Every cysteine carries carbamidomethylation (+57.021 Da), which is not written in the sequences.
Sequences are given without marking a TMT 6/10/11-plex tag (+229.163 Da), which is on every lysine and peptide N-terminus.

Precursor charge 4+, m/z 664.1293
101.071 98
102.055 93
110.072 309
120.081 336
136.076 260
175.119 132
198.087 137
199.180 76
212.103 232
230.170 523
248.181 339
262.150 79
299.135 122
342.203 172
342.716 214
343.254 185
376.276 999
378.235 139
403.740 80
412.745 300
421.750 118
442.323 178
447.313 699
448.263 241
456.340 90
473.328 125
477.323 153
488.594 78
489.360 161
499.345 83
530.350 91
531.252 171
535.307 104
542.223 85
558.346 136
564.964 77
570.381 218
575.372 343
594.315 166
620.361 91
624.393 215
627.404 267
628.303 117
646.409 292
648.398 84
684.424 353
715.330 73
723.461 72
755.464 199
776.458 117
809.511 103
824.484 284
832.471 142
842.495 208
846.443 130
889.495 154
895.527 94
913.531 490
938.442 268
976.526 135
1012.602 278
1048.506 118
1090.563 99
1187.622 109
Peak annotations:
101.07	imm Q
102.06	imm E
212.10	internal PN
230.17	whole tag
299.14	internal PNS
342.20	internal LLD
343.25	b1+
376.28	y1+
442.32	b2+
447.31	y2+
499.35	b3+
542.22	internal PNSGGE
558.35	y3-NH3+
575.37	y3+
594.32	y10++
627.40	b4+
646.41	y4+
684.42	b5+
755.46	b6+
824.48	b7-H2O+
832.47	y6+
842.50	b7+
889.50	y7+
895.53	b8-H2O+
913.53	b8+
976.53	y8+
1012.60	b9+
1090.56	y9+
1187.62	y10+
Possible peptides:
1. LVGQGASAVLLDLPNSGGEAQAK 99%
Modified residues: only the fixed ones | Formula: C110[13C]8H199N29[15N]2O37 | Monoisotopic mass: 2652.4852 Da | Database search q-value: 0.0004 | Taxon: Homo sapiens | Residues the ladder does not order: L10-L13, G18-E19

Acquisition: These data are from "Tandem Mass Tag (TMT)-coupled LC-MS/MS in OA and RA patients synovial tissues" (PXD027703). The biological source of the sample is Homo sapiens. Recorded for this sample: run type: fraction series; material: synovial tissue; mixed groups: rheumatoid arthritis pools and osteoarthritis pools; extract: high pH reversed-phase peptide fraction. The protease here was trypsin. MS2 spectra: HCD, acquired on Q Exactive.